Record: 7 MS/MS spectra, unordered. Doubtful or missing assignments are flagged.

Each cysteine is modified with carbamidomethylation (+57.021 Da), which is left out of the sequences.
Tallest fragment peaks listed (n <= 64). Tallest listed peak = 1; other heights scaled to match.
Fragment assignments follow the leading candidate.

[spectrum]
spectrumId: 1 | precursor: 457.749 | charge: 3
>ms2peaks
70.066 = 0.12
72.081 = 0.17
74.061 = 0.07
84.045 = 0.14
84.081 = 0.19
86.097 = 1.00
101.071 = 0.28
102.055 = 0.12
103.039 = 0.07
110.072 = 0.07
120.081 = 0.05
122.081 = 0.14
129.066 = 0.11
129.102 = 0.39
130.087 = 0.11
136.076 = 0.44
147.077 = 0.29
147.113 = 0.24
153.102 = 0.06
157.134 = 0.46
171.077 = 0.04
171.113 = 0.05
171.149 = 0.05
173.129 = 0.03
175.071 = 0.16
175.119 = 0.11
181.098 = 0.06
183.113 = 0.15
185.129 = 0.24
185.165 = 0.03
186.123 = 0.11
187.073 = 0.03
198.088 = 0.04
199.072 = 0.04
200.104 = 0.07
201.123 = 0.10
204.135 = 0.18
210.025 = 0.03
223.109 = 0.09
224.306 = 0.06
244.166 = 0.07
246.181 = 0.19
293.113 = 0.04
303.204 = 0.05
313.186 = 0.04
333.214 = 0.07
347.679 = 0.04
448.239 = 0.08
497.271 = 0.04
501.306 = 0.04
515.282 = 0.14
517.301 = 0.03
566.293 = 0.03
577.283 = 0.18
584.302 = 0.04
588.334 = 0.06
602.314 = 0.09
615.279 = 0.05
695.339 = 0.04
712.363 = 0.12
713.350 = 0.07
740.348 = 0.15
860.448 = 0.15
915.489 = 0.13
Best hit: unknown
Observed mass: 1370.225 Da

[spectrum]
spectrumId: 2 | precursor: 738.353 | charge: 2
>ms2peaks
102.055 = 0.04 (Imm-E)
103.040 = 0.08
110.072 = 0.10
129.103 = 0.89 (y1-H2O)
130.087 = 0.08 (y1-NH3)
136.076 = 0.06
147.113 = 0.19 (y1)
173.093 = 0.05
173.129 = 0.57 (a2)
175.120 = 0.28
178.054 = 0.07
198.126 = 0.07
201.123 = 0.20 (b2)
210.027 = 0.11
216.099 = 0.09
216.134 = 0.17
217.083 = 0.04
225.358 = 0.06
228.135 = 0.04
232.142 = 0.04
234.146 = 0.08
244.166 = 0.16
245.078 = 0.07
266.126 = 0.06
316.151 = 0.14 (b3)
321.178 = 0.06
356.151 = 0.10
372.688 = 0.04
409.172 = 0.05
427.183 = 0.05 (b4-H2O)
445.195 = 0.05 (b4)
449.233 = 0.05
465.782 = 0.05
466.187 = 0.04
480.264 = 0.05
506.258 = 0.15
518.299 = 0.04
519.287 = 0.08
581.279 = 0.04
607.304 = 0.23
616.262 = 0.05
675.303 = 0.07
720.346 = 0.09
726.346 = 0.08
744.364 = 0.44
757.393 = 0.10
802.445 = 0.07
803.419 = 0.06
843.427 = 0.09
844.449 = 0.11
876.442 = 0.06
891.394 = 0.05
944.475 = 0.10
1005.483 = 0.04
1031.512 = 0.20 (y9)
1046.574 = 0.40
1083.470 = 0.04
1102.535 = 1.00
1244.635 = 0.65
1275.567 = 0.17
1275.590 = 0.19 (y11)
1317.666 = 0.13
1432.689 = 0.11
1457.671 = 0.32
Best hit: TVDEQITANENNK, probability 50%
Observed mass: 1474.691 Da

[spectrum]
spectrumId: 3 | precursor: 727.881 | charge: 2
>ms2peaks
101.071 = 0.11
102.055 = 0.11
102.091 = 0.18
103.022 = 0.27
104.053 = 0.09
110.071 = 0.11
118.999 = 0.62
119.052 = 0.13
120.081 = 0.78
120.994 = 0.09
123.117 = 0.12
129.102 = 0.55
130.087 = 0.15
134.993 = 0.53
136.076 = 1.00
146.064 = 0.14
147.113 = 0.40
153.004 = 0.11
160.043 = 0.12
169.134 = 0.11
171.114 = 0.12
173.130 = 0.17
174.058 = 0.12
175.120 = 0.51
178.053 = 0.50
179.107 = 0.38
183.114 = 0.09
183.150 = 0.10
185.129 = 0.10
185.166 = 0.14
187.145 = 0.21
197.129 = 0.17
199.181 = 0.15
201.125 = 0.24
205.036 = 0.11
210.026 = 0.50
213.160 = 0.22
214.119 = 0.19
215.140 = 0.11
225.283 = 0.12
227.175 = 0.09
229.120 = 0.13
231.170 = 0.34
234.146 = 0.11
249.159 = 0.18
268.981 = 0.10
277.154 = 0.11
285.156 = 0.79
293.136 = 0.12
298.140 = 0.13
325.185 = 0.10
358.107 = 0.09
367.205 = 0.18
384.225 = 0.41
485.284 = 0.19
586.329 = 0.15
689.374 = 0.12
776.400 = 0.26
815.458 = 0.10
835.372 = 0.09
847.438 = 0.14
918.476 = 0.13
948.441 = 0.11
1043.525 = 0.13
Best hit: unknown
Observed mass: 1453.747 Da

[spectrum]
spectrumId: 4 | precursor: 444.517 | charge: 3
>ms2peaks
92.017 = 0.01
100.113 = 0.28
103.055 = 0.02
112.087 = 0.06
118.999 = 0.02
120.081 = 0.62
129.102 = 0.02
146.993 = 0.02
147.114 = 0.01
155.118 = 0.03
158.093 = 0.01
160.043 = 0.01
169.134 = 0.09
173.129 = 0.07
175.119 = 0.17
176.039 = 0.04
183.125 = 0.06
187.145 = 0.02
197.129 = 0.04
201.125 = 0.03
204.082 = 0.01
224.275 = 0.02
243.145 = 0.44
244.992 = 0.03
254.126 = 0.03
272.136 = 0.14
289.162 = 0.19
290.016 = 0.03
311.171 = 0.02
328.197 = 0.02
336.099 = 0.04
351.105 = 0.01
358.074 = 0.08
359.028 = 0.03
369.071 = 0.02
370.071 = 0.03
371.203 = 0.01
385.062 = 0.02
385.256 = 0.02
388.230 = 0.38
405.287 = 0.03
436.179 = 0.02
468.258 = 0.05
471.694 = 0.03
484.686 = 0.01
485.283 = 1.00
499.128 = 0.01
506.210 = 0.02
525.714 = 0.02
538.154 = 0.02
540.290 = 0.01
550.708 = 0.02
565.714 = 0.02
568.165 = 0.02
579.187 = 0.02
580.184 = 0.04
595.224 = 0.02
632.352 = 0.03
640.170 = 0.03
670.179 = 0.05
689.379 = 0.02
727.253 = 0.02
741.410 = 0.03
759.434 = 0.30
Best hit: no peptide assigned
Observed mass: 1330.529 Da

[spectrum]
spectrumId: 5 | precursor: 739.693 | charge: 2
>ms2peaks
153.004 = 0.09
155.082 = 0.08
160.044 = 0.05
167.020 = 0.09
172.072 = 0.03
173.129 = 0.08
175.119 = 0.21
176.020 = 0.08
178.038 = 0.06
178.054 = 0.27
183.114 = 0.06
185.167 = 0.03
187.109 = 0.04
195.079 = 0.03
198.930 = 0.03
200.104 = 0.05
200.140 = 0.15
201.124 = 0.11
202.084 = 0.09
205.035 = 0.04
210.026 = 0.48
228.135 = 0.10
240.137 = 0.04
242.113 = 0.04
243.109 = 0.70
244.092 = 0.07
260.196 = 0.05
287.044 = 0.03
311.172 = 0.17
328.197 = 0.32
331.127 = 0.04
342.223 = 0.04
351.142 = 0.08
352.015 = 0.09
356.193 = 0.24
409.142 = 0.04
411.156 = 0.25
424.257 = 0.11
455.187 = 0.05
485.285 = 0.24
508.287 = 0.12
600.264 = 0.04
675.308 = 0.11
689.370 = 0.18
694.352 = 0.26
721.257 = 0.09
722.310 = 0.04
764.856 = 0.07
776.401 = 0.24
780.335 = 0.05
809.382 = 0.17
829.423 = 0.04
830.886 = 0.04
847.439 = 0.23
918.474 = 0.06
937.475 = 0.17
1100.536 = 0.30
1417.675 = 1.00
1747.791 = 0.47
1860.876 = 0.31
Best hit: unassigned
Observed mass: 1477.371 Da

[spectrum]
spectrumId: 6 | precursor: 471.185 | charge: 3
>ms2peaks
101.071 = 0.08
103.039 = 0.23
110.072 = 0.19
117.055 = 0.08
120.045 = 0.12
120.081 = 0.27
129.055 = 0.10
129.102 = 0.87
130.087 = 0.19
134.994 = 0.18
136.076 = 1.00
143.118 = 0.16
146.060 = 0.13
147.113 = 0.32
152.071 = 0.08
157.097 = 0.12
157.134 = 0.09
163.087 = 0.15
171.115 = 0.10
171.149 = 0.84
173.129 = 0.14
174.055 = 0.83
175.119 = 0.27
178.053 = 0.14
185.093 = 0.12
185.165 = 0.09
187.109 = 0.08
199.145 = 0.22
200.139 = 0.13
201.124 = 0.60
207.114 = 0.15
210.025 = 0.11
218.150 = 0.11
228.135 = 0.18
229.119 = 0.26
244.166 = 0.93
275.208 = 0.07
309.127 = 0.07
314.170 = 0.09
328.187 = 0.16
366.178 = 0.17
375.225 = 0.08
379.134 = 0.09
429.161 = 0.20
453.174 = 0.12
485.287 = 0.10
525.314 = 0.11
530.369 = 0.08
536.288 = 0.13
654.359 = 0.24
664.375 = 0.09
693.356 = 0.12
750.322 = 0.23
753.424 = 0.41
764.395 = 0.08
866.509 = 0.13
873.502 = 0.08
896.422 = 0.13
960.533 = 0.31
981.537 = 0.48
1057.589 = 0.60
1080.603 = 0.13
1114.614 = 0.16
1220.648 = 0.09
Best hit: none found
Observed mass: 1410.533 Da

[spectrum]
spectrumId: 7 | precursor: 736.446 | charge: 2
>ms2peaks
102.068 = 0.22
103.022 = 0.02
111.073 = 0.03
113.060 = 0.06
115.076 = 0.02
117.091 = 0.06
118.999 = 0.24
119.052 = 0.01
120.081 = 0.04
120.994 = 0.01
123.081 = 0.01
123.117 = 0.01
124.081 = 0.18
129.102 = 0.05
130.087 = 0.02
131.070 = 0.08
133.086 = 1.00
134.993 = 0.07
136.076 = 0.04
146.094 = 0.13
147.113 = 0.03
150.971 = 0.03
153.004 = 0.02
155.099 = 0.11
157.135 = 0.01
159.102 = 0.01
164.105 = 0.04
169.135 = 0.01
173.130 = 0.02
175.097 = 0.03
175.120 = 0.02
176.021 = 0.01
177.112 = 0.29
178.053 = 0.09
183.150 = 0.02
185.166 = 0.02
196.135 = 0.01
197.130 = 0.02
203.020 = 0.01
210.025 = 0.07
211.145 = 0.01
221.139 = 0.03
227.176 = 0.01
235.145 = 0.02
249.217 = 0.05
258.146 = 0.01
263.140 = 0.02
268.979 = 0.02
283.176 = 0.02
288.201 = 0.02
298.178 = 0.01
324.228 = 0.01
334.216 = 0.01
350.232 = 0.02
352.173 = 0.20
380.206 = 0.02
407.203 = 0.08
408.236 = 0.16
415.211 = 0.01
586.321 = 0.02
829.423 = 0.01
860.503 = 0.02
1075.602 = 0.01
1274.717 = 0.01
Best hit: not identified
Observed mass: 1470.877 Da

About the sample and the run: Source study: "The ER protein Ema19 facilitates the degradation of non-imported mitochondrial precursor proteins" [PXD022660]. Species listed for the study: Chlamydomonas reinhardtii and Saccharomyces cerevisiae. Digestion of the proteins employed trypsin. Instrument = Q Exactive HF. Note that fragments of known charge are reported as if singly charged.